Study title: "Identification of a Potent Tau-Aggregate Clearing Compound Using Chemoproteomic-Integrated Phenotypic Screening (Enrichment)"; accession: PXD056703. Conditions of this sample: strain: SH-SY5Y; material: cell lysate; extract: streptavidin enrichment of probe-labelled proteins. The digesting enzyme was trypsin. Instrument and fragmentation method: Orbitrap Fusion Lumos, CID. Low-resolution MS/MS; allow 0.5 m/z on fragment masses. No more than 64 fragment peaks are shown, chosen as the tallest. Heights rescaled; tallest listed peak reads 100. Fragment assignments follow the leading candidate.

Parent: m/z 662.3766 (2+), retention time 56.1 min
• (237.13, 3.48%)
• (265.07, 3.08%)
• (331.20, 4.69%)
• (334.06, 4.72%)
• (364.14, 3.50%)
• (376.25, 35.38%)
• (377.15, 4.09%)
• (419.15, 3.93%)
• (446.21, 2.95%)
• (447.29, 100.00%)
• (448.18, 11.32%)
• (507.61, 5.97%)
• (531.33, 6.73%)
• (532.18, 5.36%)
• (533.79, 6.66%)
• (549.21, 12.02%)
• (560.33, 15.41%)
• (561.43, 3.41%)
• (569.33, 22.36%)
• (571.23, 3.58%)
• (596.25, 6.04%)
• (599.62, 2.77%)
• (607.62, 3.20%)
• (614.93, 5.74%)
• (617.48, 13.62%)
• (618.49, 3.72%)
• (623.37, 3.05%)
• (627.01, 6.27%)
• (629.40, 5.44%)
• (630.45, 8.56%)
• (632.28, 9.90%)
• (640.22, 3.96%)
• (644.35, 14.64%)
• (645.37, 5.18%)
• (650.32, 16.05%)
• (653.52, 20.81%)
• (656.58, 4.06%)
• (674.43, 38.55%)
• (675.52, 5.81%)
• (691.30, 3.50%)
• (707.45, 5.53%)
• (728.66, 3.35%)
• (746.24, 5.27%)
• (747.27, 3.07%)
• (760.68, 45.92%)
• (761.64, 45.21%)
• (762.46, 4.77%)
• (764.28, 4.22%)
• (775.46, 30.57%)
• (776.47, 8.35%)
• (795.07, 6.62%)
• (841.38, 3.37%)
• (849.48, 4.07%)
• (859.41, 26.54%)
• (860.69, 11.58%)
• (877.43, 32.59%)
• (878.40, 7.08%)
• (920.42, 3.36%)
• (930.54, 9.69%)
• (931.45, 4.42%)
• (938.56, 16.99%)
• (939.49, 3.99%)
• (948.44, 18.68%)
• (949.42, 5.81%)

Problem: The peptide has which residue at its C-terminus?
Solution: The residue is lysine (K).

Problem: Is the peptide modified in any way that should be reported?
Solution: Yes, this peptide has a TMT 6/10/11-plex tag on K11.

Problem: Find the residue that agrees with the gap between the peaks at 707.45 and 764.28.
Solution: Gap of 56.83 observed, consistent with residue mass 57.02 for glycine (G).

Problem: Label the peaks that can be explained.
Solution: 376.25 = y1+ | 447.29 = y2+ | 560.33 = y3+ | 617.48 = y4+ | 674.43 = y5+ | 775.46 = y6+ | 938.56 = y7+ | 533.79 = y8++ | 569.33 = y9++ | 549.21 = b5+ | 650.32 = b6+ | 707.45 = b7+ | 764.28 = b8+ | 877.43 = b9+ | 948.44 = b10+ | 531.33 = b5-H2O+ | 632.28 = b6-H2O+ | 746.24 = b8-H2O+ | 859.41 = b9-H2O+ | 930.54 = b10-H2O+ | 653.52 = precursor-H2O++ | 377.15 = y1+ iso1 | 448.18 = y2+ iso1 | 561.43 = y3+ iso1 | 618.49 = y4+ iso1 | 675.52 = y5+ iso1 | 776.47 = y6+ iso1 | 878.40 = b9+ iso1 | 939.49 = y7+ iso1 | 949.42 = b10+ iso1

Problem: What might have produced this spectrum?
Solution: SVAQYTGGIAK[TMT6plex], probability 0.99

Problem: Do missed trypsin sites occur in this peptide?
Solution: No.

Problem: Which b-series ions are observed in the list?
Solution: b5, b6, b7, b8, b9 and b10.

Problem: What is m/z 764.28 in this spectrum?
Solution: m/z 764.28 is identified as b8+, representing the first 8 residues (SVAQYTGG), charge 1+.

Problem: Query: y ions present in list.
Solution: y1, y2, y3, y4, y5, y6, y7, y8 and y9.